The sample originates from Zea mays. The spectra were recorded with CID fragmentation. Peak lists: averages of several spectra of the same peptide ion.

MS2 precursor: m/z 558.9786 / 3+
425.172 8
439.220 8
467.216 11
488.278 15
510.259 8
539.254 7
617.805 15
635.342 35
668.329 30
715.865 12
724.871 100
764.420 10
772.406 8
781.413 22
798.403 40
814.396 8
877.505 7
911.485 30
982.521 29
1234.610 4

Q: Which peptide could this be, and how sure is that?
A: LILTDHALYFEALR
ID confidence: high

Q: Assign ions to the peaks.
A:
425.172 → int TDHA
467.216 → int LTDH
488.278 → y4
617.805 → y10++
635.342 → y5
668.329 → y11++
715.865 → y12-H2O++
724.871 → y12++
764.420 → b7
772.406 → y13-H2O++
781.413 → y13++
798.403 → y6
877.505 → b8
911.485 → y7
982.521 → y8
1234.610 → y10

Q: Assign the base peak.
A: At m/z 724.871: y12++, corresponding to the last 12 residues (LTDHALYFEALR), charge 2+.

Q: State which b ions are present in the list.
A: b7 and b8.